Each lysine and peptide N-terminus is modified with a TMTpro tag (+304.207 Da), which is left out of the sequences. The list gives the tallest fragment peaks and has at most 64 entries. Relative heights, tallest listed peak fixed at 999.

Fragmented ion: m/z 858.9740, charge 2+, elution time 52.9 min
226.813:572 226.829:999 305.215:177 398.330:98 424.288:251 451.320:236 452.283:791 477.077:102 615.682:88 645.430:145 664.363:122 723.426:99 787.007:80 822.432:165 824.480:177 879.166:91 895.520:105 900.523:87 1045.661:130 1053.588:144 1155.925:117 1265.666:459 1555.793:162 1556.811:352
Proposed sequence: FPDSAATSNAK - high
Formula: C63[13C]14H123N15[15N]4O24 | Error: -0.3 ppm | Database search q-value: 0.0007 | Species: Bdellovibrio bacteriovorus | Neutral mass: 1715.933 Da | Order not fixed by the main ion series: P2-D3, S4-A5, S8-A10
Peak annotations:
226.813 572 ?
226.829 999 ?
305.215 177 cleaved tag
398.330 98 ?
424.288 251 a1
451.320 236 y1
452.283 791 b1
477.077 102 ?
615.682 88 ?
645.430 145 ?
664.363 122 b3
723.426 99 y4
787.007 80 ?
822.432 165 b5
824.480 177 y5
879.166 91 ?
895.520 105 y6
900.523 87 ?
1045.661 130 ?
1053.588 144 y8
1155.925 117 ?
1265.666 459 y10
1555.793 162 ?
1556.811 352 ?

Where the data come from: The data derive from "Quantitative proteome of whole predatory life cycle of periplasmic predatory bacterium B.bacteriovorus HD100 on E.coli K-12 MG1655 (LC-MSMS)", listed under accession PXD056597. The sample was sourced from Bdellovibrio bacteriovorus HD100. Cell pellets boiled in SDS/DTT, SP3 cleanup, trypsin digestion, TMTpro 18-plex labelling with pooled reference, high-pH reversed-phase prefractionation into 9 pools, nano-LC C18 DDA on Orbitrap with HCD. Conditions of this sample: strain: HD100 and K-12 MG1655; material: cell pellet; genotype: wild type; medium: Ca/HEPES buffer. Digested with trypsin. Instrument of acquisition: Orbitrap Fusion Lumos.